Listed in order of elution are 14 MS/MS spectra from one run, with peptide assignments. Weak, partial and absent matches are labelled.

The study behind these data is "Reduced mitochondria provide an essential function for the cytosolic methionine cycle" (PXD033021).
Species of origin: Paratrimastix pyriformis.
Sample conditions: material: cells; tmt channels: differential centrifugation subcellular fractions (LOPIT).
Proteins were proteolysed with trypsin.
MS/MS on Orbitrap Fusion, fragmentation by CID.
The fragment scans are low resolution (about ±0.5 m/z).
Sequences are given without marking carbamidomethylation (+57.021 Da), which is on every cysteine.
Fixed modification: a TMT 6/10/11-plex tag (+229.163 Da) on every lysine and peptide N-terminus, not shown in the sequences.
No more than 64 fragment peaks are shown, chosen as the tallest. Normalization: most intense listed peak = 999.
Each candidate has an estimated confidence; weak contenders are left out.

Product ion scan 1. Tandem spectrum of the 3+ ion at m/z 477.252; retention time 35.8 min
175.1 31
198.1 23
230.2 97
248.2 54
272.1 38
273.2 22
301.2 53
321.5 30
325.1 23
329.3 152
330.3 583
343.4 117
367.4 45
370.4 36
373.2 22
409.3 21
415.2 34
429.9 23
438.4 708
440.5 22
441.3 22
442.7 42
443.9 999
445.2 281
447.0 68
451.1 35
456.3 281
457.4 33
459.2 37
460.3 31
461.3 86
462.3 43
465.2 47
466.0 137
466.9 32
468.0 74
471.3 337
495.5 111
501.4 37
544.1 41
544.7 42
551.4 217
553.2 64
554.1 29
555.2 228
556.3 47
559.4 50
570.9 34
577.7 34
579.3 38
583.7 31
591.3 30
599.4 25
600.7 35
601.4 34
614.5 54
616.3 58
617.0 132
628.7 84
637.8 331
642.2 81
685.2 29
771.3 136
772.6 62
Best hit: VPESECRPAR (prob. 0.50)
Matched peaks:
ion	m/z
y1	175.1
b1	329.3
y5^2	330.3
y3	343.4
y7^2	438.4
b6^2	466.0
precursor-18^3	471.3
y9^2	551.4
b3	555.2
b3 isotope	556.3
b9^2	628.7
b4	642.2
b5	771.3

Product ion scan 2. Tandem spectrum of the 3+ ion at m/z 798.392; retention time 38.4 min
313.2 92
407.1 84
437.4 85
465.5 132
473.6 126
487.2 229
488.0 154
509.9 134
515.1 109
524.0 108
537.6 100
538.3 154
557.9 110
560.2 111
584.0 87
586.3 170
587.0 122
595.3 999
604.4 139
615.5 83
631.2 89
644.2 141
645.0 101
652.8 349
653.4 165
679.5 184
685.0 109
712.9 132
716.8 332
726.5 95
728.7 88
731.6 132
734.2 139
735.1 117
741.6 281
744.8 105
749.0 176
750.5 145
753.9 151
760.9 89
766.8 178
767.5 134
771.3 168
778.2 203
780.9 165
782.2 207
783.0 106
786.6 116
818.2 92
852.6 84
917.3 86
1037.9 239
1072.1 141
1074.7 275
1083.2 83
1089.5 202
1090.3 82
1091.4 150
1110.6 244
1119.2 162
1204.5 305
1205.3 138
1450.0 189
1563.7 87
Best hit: KSRDEDDEEAAEGAEGAR (prob. 0.90)
Source protein: CLASP N-terminal domain-containing protein (PAPYR_1986, A0ABQ8UV36) | Residues: 387-404
Matched peaks:
ion	m/z
b4^2	473.6
y6	560.2
b6^2	595.3
b13^3	631.2
b7^2	652.8
b16^3	716.8
b9^2 or y15^2	782.2
b12^2	917.3
b5 or b16^2	1074.7
y11	1089.5
y11 isotope	1090.3
y12	1204.5
y12 isotope	1205.3
y15	1563.7

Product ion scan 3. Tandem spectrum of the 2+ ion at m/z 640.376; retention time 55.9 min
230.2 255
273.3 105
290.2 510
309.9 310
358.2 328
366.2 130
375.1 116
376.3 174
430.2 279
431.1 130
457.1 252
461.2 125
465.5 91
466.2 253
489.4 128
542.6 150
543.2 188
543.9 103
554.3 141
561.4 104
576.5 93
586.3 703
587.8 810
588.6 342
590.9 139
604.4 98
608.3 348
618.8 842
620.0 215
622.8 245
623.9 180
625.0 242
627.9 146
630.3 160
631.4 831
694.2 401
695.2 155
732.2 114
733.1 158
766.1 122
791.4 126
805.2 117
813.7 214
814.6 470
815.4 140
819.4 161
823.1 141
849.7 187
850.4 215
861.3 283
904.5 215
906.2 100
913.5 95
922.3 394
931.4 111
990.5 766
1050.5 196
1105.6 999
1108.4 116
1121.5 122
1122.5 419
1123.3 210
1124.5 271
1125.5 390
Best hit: CASSGVIK (prob. 0.55)
Matched peaks:
ion	m/z
y1	376.3
b2	461.2
y2	489.4
precursor-18^2	631.4
b6	791.4
y6	819.4
b7	904.5

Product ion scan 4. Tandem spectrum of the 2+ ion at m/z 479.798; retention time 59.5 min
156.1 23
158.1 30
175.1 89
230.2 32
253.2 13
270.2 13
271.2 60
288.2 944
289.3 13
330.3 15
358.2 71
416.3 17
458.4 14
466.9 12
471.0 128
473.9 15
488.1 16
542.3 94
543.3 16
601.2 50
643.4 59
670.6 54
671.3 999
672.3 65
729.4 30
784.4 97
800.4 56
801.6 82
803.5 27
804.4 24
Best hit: GALEALR (prob. 0.75)
Matched peaks:
ion	m/z
y1-17	158.1
y1	175.1
y2-17	271.2
y2	288.2
b2	358.2
y5	601.2
a5	643.4
b5	671.3
b6	784.4

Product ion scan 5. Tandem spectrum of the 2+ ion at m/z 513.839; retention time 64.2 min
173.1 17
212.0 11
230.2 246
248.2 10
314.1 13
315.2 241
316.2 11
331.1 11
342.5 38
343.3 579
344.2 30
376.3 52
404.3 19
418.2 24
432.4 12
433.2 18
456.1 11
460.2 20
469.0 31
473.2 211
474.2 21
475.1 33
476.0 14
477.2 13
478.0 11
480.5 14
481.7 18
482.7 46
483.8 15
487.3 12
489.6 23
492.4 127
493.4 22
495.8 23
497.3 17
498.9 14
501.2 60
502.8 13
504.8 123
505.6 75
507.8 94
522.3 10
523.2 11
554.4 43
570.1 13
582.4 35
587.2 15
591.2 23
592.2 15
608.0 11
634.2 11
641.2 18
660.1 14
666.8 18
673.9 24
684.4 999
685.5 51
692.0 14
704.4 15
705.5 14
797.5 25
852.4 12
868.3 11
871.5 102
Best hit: none found

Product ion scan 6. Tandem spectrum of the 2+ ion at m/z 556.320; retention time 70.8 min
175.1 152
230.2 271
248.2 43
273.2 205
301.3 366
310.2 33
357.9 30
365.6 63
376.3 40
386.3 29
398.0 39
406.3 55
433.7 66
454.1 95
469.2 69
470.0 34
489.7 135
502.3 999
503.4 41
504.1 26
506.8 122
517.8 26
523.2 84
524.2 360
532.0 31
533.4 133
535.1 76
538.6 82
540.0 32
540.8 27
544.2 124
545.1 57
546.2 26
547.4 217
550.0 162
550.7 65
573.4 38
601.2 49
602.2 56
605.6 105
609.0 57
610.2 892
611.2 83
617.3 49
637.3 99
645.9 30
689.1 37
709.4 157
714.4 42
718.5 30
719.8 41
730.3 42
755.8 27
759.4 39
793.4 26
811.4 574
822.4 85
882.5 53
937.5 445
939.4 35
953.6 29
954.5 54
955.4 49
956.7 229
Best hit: APPDVLDR (prob. 0.95)
Source protein: Uncharacterized protein (PAPYR_2294, A0ABQ8UQ11) | Residues: 4-11
Matched peaks:
ion	m/z
y1	175.1
a1	273.2
b1	301.3
y3-17	386.3
y7^2	406.3
y4	502.3
y4 isotope	503.4
precursor-18^2	547.4
b4	610.2
b4 isotope	611.2
y5	617.3
b5	709.4
y6	714.4
y7-18	793.4
y7	811.4
b6	822.4
b7	937.5

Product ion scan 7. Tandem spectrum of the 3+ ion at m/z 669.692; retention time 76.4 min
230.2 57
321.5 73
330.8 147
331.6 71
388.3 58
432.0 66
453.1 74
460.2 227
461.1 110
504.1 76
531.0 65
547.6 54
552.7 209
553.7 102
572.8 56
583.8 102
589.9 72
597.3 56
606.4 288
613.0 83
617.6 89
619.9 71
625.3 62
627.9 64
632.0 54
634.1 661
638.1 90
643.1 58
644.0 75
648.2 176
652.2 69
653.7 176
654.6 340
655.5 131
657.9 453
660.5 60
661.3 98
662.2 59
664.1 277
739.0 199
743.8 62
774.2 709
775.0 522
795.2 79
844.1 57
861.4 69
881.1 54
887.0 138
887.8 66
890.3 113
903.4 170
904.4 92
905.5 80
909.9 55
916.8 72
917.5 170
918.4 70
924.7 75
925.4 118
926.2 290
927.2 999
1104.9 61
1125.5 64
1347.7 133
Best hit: unknown

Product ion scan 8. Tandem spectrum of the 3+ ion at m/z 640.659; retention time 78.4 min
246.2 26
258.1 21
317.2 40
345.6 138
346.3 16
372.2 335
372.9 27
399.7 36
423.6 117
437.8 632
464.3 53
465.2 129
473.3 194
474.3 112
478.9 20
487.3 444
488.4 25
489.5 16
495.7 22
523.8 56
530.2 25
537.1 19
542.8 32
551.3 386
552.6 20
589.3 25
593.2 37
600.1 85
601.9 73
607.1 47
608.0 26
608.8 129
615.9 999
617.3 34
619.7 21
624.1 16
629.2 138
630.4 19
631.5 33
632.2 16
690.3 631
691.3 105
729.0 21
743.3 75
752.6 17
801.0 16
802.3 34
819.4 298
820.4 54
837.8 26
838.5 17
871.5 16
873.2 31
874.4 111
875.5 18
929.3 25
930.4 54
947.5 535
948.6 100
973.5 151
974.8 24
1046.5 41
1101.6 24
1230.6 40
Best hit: unknown

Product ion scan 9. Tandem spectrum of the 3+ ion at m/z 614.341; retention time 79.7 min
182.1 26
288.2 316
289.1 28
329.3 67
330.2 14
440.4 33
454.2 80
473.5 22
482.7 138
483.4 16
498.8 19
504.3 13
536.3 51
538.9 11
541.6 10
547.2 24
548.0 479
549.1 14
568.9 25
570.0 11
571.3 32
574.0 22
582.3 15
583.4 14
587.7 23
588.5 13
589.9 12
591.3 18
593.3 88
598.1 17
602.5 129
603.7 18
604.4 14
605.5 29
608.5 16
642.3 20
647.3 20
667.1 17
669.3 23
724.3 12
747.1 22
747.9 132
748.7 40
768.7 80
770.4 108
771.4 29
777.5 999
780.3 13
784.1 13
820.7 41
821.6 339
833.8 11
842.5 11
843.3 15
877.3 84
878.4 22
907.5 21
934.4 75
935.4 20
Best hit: ELVAQHGPIYTDIR (prob. 0.99)
Source protein: Uncharacterized protein (PAPYR_4566, A0ABQ8UJV8) | Residues: 2191-2204
Matched peaks:
ion	m/z
y2	288.2
b2-18 or b6^2	454.2
b7^2	482.7
y9^2	536.3
b3	571.3
b9^2	587.7
b10^2	669.3
b12-18^2 or b12-17^2	768.7
b5	770.4
b5 isotope	771.4
b12^2	777.5
y7	877.3
y7 isotope	878.4
b6	907.5
y8	934.4
y8 isotope	935.4

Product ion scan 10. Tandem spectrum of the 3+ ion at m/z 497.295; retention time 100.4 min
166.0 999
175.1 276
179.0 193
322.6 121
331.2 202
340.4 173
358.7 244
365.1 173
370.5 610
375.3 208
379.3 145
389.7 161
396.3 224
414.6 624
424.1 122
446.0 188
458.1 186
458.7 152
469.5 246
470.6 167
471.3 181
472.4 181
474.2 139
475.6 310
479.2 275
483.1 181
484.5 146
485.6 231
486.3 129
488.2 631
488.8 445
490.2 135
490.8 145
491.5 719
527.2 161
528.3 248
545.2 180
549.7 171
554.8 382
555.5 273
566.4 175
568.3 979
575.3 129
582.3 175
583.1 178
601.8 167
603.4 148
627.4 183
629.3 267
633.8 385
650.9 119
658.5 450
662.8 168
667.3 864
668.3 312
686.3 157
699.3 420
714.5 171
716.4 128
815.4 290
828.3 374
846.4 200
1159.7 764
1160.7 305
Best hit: ELLNFVVDRR (prob. 0.95)
Source protein: adenosine deaminase (PAPYR_4924, A0ABQ8UL16) | Residues: 246-255
Matched peaks:
ion	m/z
y2^2	166.0
y1	175.1
y5^2	322.6
y2	331.2
y8^3	340.4
y6^2	396.3
b5-18^2	414.6
b5^2	424.1
y3	446.0
b2	472.4
precursor-18^3	491.5
y4-18	527.2
y4-17	528.3
y4	545.2
y9^2	566.4
b9^2	658.5
b4	699.3
b5	846.4
b8	1159.7
b8 isotope	1160.7

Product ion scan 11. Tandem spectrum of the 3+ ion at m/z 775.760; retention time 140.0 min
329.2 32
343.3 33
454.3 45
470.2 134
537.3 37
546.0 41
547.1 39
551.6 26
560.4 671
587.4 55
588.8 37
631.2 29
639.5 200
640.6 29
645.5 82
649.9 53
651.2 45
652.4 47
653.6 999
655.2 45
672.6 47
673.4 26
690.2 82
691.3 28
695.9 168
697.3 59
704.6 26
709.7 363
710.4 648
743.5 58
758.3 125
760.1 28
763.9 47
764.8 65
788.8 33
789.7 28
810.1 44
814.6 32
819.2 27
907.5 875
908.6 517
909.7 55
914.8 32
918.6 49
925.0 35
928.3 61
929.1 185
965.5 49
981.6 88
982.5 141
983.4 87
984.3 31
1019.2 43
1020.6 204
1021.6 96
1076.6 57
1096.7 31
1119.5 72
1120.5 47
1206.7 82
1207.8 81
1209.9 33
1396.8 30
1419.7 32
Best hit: FIAEYEHWIPLNLPPTR (prob. 0.98)
Source protein: DOCK family protein (PAPYR_8545, A0ABQ8UEL1) | Residues: 963-979
Matched peaks:
ion	m/z
y8^2	454.3
y4	470.2
b7^2	560.4
b8^2	653.6
y11^2	672.6
b4	690.2
b4 isotope	691.3
y6	697.3
b9^2	709.7
b10^2	758.3
y8	907.5
y8 isotope	908.6
y15^2	918.6
b6	982.5
b6 isotope	983.4
y9	1020.6
y9 isotope	1021.6
b7	1119.5
b7 isotope	1120.5
y10	1206.7

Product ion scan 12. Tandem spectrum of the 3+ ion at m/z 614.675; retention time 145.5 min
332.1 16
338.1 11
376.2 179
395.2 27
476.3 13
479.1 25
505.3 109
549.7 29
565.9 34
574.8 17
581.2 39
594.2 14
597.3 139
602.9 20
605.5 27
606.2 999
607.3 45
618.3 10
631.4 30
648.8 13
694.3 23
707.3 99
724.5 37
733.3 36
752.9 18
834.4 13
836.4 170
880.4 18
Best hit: unknown

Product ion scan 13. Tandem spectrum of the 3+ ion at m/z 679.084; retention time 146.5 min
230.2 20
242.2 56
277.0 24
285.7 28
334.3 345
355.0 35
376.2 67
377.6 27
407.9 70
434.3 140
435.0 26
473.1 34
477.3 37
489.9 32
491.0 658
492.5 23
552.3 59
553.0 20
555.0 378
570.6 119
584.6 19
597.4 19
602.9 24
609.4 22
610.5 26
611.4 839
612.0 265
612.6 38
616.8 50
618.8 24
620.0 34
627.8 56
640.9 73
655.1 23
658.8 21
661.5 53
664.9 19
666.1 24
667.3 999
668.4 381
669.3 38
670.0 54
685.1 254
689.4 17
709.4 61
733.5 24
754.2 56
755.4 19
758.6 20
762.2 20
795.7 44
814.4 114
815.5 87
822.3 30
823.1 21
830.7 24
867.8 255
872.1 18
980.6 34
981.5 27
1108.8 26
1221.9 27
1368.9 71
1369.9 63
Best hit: none found

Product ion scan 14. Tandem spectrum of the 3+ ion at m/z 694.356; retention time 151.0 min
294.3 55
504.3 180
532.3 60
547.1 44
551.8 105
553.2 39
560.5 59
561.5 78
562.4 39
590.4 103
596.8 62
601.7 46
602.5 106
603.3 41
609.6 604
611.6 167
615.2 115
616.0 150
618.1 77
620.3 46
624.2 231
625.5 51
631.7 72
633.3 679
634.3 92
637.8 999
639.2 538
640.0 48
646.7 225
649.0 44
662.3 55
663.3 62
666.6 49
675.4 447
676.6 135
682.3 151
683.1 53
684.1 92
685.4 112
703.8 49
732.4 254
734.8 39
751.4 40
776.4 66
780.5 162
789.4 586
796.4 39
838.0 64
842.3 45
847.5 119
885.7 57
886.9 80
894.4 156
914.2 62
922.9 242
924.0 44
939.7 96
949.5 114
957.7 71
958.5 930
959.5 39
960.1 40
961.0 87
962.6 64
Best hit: no confident match